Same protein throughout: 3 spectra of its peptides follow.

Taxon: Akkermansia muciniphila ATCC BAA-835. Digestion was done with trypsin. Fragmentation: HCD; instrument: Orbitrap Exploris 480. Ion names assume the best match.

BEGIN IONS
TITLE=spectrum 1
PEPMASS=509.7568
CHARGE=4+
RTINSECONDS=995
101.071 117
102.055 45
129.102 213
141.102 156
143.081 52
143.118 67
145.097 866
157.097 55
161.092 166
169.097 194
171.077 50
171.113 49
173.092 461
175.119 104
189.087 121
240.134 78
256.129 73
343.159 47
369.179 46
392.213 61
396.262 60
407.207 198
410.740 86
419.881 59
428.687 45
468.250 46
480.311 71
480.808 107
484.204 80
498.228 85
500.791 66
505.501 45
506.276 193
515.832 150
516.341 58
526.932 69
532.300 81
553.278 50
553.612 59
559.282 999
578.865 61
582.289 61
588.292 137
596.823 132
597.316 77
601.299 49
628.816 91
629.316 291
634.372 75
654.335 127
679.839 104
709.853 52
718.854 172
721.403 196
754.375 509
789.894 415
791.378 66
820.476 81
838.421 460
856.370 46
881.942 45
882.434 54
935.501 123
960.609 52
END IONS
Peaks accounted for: 102.055 is imm. E, 141.102 is internal PA-CO, 143.081 is internal AA, 145.097 is a2, 161.092 is internal TS-CO, 169.097 is internal PA, 171.077 is internal TS-H2O, 173.092 is b2, 175.119 is y1, 189.087 is internal TS, 240.134 is internal PAA, 256.129 is b3-H2O, 343.159 is b4-H2O, 369.179 is internal PAAE, 407.207 is y3, 410.740 is y7(2+), 468.250 is y8(2+), 484.204 is internal PAAED, 505.501 is p-NH3(4+), 506.276 is y4, 526.932 is y14(3+), 532.300 is y9(2+), 559.282 is y15(3+), 582.289 is b7-H2O, 588.292 is y16(3+), 596.823 is y10(2+), 634.372 is y5, 654.335 is y11(2+), 709.853 is y12-H2O(2+), 718.854 is y12(2+), 721.403 is y6, 754.375 is y13(2+), 789.894 is y14(2+), 820.476 is y7, 838.421 is y15(2+), 881.942 is y16(2+), 935.501 is y8
Assignment: TATSPAAEDEKDVSKVTMR
How sure: very high, 99%

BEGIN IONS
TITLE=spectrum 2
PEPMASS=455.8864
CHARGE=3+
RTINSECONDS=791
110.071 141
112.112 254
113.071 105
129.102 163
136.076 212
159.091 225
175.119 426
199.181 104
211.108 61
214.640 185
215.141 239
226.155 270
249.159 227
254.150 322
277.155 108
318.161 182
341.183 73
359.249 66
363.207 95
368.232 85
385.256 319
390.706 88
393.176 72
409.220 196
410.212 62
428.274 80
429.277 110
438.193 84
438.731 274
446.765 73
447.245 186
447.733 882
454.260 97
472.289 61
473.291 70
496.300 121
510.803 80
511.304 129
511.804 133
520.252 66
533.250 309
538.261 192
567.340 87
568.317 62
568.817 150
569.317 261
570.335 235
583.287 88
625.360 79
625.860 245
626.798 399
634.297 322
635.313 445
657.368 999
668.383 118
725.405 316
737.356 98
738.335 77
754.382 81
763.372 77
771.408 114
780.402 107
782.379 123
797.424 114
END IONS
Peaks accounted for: 136.076 is imm. Y, 175.119 is y1, 318.161 is y5(2+), 409.220 is y3, 520.252 is y4-H2O, 538.261 is y4, 635.313 is y5
Assignment: LKEEQCPEAYR
How sure: very high, 99%

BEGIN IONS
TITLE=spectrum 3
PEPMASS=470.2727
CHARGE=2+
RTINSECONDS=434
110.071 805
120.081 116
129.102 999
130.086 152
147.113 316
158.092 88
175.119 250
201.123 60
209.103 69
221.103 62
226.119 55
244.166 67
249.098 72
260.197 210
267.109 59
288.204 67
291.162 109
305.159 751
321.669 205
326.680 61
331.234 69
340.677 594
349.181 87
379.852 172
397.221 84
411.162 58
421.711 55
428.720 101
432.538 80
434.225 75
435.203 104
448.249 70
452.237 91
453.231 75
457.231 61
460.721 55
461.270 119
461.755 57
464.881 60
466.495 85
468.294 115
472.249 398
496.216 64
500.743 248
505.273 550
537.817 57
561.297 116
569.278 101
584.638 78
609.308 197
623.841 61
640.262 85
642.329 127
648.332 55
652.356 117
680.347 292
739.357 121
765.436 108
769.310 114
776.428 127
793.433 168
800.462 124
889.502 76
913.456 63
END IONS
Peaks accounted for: 110.071 is imm. H, 129.102 is y1-H2O, 130.086 is y1-NH3, 147.113 is y1, 201.123 is internal VT, 209.103 is internal HA, 260.197 is y2, 305.159 is b5(2+), 331.234 is y3, 340.677 is b6(2+), 397.221 is b7(2+), 461.270 is p-H2O(2+), 461.755 is p-NH3(2+), 468.294 is y4, 472.249 is b4, 609.308 is b5, 652.356 is a6, 680.347 is b6, 765.436 is a7, 793.433 is b7
Assignment: RVTDHALK
How sure: high, 95%

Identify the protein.
Aminoglycoside phosphotransferase domain-containing protein (Amuc_0030, B2UL88).

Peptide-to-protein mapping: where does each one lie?
RVTDHALK (67-74), LKEEQCPEAYR (76-86), TATSPAAEDEKDVSKVTMR (257-275).

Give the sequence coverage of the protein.
That is 38 of 364 residues, so 10%.